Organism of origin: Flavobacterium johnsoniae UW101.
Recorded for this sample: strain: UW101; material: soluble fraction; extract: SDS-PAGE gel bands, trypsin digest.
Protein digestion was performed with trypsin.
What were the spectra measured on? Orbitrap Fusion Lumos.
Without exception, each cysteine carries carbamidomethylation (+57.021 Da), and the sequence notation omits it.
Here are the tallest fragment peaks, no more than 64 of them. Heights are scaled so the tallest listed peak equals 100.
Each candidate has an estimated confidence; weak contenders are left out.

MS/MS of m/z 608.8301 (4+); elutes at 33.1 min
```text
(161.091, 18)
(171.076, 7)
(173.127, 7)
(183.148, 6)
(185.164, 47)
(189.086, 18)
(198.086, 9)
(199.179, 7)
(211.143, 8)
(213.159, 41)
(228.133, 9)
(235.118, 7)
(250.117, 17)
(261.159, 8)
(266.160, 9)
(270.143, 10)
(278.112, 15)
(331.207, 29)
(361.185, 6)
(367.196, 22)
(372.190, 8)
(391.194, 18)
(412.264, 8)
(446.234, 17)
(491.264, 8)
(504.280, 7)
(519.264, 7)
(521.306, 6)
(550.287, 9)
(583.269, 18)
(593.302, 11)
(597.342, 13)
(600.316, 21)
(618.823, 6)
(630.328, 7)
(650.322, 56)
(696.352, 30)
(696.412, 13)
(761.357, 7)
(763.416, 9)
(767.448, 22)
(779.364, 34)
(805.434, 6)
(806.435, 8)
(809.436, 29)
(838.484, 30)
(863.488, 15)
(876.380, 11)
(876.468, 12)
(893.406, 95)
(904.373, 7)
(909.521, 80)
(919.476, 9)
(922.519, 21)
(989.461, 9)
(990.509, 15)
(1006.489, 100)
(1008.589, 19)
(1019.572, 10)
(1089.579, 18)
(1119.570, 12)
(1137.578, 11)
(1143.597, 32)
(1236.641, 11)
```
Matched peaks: 412.264: y3, 597.342: y5, 696.412: y6, 767.448: y7, 838.484: y8, 909.521: y9, 1008.589: y10, 863.488: y16^2, 189.086: b2, 1143.597: b22^2, 171.076: b2-H2O, 270.143: b3-H2O, 630.328: b12-H2O^2, 161.091: a2, 361.185: int. FVN
Possible identities:
1) STVANPHPIFVNFVAAAVNAHKK (confidence 0.90)
Molecular formula: C112H174N32O29; Mass error: -8.7 ppm; Intensity explained: 25%; Bond coverage: 10 of 22; From protein: CTP synthase (pyrG, A5FHA4); Residues: 515-537; Neutral mass: 2431.291 Da